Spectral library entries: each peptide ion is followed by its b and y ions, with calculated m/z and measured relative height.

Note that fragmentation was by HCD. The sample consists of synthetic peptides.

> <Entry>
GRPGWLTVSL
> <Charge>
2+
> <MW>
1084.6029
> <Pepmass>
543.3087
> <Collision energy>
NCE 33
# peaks
219.134 (100) "y2", 768.415 (57) "b7", 867.484 (57) "b8", 132.102 (36) "y1", 667.367 (28) "b6", 384.711 (22) "b7++"
554.283 (19) "b5", 954.516 (19) "b9", 214.130 (11) "b2", 434.245 (7) "b8++", 318.202 (5) "y3", 334.187 (5) "b6++"
477.761 (4) "b9++"
//

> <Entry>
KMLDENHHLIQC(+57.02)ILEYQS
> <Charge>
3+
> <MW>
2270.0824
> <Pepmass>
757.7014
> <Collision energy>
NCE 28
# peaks
937.966 (100) "b15++", 816.903 (63) "b13++", 873.445 (49) "b14++", 760.361 (42) "b12++", 1019.498 (21) "b16++", 234.108 (16) "y2"
680.346 (13) "b11++", 616.316 (7) "b10++", 397.172 (7) "y3", 1231.625 (5) "b10", 559.774 (4) "b9++", 1118.541 (4) "b9"
106.050 (4) "y1", 488.254 (3) "b4", 503.232 (3) "b8++", 868.398 (3) "b7"
//

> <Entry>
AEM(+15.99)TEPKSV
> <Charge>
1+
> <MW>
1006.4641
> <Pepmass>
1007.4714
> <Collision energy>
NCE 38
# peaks
430.266 (100) "y4", 333.213 (41) "y3", 201.087 (38) "b2", 348.122 (21) "b3", 449.170 (11) "b4"
//

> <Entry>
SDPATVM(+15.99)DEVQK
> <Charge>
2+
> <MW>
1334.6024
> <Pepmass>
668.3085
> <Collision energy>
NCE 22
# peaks
567.279 (100) "y10++", 965.461 (8) "y8", 864.413 (6) "y7", 765.345 (6) "y6", 371.156 (4) "b4", 472.204 (3) "b5"
1133.551 (3) "y10", 1036.498 (2) "y9", 203.066 (2) "b2", 571.272 (2) "b6", 147.113 (1) "y1", 275.171 (1) "y2"
618.309 (1) "y5", 624.792 (1) "y11++", 300.119 (1) "b3", 1189.504 (1) "b11", 1061.446 (1) "b10", 374.240 (1) "y3"
718.308 (1) "b7", 503.282 (1) "y4", 962.377 (1) "b9", 833.335 (1) "b8"
//

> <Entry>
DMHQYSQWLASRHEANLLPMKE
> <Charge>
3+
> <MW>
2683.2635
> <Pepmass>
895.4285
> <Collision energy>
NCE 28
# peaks
504.249 (100) "y4", 1091.018 (80) "b18++", 1034.476 (59) "b17++", 276.155 (46) "y2", 1087.047 (37) "y18++", 977.934 (36) "b16++"
384.134 (29) "b3", 1151.076 (29) "y19++", 512.192 (22) "b4", 1005.515 (20) "y17++", 748.388 (17) "y13++", 675.255 (12) "b5"
617.333 (11) "y5", 1205.065 (10) "b20++", 407.196 (10) "y3", 148.060 (4) "y1"
//

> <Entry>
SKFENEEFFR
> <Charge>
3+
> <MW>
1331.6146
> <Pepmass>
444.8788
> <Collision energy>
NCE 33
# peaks
469.256 (100) "y3", 322.187 (57) "y2", 175.119 (48) "y1", 598.298 (37) "y4", 216.134 (18) "b2", 492.245 (11) "b4"
363.203 (8) "b3", 606.288 (8) "b5", 727.341 (6) "y5", 735.331 (5) "b6", 235.132 (5) "y3++", 841.384 (2) "y6"
368.169 (1) "b6++", 246.626 (1) "b4++", 623.299 (1) "y9++"
//

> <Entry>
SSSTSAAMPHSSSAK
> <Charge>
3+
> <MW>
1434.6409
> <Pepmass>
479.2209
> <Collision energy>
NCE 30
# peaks
479.246 (100) "y5", 713.358 (27) "y7", 175.071 (15) "b2", 537.256 (10) "y11++", 147.113 (9) "y1", 357.182 (8) "y7++"
844.398 (7) "y8", 493.740 (7) "y10++", 587.780 (6) "y12++", 915.435 (5) "y9", 616.305 (5) "y6", 631.296 (5) "y13++"
422.703 (5) "y8++", 458.221 (5) "y9++", 1073.504 (4) "y11", 986.472 (3) "y10", 308.656 (3) "y6++"
//

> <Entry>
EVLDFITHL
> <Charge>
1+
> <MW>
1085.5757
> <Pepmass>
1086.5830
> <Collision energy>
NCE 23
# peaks
955.488 (100) "b8", 370.208 (82) "y3", 269.161 (41) "y2", 630.361 (36) "y5", 818.429 (34) "b7", 717.382 (27) "b6"
858.472 (20) "y7", 604.298 (20) "b5", 483.293 (18) "y4", 745.388 (15) "y6"
//

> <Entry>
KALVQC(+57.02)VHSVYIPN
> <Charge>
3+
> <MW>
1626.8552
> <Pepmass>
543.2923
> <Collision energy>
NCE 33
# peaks
230.114 (100) "y2", 512.274 (44) "b9++", 561.808 (36) "b10++", 643.340 (35) "b11++", 468.758 (17) "b8++", 133.061 (11) "y1"
799.449 (3) "b7", 699.882 (3) "b12++", 700.381 (3) "b6", 313.223 (3) "b3", 412.292 (3) "b4", 200.139 (3) "b2"
936.508 (2) "b8", 1122.609 (1) "b10", 1285.672 (1) "b11", 343.198 (1) "y3", 750.387 (1) "y13++", 1023.540 (1) "b9"
748.408 (1) "b13++", 540.350 (1) "b5", 270.679 (1) "b5++"
//

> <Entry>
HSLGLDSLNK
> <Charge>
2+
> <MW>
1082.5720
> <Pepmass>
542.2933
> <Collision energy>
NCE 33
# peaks
225.098 (100) "b2", 946.520 (79) "y9", 261.156 (63) "y2", 859.488 (51) "y8", 461.272 (37) "y4", 147.113 (34) "y1"
746.404 (33) "y7", 623.315 (30) "b6", 710.347 (30) "b7", 823.431 (17) "b8", 338.182 (14) "b3", 937.474 (12) "b9"
508.288 (12) "b5", 576.299 (10) "y5", 374.240 (8) "y3", 689.383 (7) "y6", 395.204 (6) "b4", 355.677 (2) "b7++"
312.161 (2) "b6++"
//

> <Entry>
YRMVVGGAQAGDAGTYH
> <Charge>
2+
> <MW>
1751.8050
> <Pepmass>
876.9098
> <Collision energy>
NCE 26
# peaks
156.077 (100) "y1", 1205.573 (49) "b12", 548.246 (41) "y5", 319.140 (34) "y2", 1597.743 (30) "b16", 1434.679 (18) "b15"
649.349 (15) "b5", 1276.610 (13) "b13", 1104.470 (12) "y12", 1033.525 (11) "b10", 477.209 (11) "y4", 720.295 (10) "y7"
791.332 (10) "y8", 962.488 (10) "b9", 550.281 (8) "b4", 420.188 (7) "y3", 1203.539 (7) "y13", 834.429 (6) "b8"
1333.632 (6) "b14", 717.843 (6) "b15++", 763.392 (5) "b7", 1090.546 (5) "b11", 1433.648 (5) "y15", 663.273 (5) "y6"
320.172 (4) "b2", 706.370 (4) "b6", 603.290 (4) "b12++"
//

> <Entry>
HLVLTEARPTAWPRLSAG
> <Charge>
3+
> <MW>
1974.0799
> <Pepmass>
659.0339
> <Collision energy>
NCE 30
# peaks
862.976 (100) "y16++", 251.150 (41) "b2", 919.518 (39) "y17++", 813.442 (31) "y15++", 641.854 (18) "y12++", 920.531 (16) "b8"
756.900 (11) "y14++", 350.219 (8) "b3", 1055.563 (6) "y10", 252.150 (5) "y5++", 706.376 (3) "y13++", 600.346 (3) "y6"
460.769 (2) "b8++", 693.393 (2) "b6", 463.303 (2) "b4", 688.378 (1) "b12++", 786.426 (1) "y7", 528.285 (1) "y10++"
857.463 (1) "y8", 147.076 (1) "y2", 606.336 (1) "y11++", 564.350 (1) "b5"
//

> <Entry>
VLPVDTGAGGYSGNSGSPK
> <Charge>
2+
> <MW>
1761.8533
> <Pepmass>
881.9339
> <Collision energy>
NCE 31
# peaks
775.858 (100) "y17++", 1010.454 (46) "y11", 1354.587 (36) "y15", 1138.512 (24) "y13", 1239.560 (24) "y14", 244.166 (22) "y2"
1550.708 (16) "y17", 1081.491 (16) "y12", 953.432 (12) "y10", 733.348 (12) "y8", 213.160 (11) "b2", 646.315 (11) "y7"
896.411 (9) "y9", 541.249 (9) "y12++", 1453.655 (9) "y16", 147.113 (7) "y1", 832.400 (6) "y18++", 310.213 (5) "b3"
331.198 (5) "y3"
//

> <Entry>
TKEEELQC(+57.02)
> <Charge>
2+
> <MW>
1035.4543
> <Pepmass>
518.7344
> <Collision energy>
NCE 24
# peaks
179.048 (100) "y1", 858.420 (57) "b7", 730.362 (36) "b6", 307.107 (25) "y2", 617.278 (18) "b5", 230.150 (16) "b2"
488.235 (14) "b4", 420.191 (12) "y3", 807.319 (7) "y6", 429.714 (7) "b7++", 359.193 (5) "b3", 549.234 (4) "y4"
365.685 (4) "b6++", 678.276 (2) "y5", 935.414 (2) "y7"
//